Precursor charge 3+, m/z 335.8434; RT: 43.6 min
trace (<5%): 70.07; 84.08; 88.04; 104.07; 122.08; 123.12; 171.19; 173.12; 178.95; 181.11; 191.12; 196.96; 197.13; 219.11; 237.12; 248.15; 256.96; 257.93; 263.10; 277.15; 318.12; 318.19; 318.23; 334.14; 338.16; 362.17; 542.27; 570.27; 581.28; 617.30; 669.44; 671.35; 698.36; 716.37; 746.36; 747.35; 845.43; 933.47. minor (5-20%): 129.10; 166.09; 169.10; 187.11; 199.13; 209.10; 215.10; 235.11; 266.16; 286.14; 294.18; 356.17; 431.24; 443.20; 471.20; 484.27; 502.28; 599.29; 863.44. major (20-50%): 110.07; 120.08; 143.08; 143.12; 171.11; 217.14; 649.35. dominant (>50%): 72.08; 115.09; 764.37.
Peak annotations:
  72.08 immonium V
  84.08 immonium K-NH3
  88.04 immonium D
  110.07 immonium H
  115.09 a2
  120.08 immonium F
  143.08 b2
  143.12 internal AV-CO
  166.09 y1
  171.11 internal AV
  181.11 internal AH-CO
  187.11 internal VD-CO
  191.12 internal FA-CO
  209.10 internal AH
  215.10 internal VD
  219.11 internal FA
  235.11 internal DF-CO
  263.10 internal DF
  266.16 internal HK
  277.15 y2-NH3
  286.14 internal AVD
  294.18 y2
  334.14 internal DFA
  356.17 internal FAH
  362.17 internal VDF
  431.24 y3
  471.20 internal DFAH
  484.27 y4-H2O
  502.28 y4
  649.35 y5
  746.36 y6-H2O
  747.35 y6-NH3
  764.37 y6
  845.43 y7-H2O
  863.44 y7
Suggested sequence: AAVDFAHKF
P(correct): 99%
Modified residues: none
Calculated mass: 1004.5080 Da
From protein: SH2B adapter protein 2 (SH2B2, O14492)
Neutral mass: 1004.508 Da
Order taken from the database: none

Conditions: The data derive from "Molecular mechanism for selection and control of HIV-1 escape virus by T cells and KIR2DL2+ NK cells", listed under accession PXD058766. The study's record names Homo sapiens and Human immunodeficiency virus 1. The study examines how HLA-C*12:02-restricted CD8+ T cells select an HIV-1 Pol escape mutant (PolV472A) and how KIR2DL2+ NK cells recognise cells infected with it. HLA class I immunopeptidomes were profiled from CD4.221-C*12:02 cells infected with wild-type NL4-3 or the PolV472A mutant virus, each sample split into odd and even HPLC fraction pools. The sample: strain: CD4.221-C*12:02; material: B lymphoblastoid cells; treatment: HIV-1 NL4-3 PolV472A infection; genotype: virus Pol V472A mutant; time: 3 days post infection; extract: HLA class I peptides (W6/32 immunoprecipitation); fraction: even fraction pool. No protease digestion was performed before the peptides were measured. These spectra were measured on Q Exactive HF.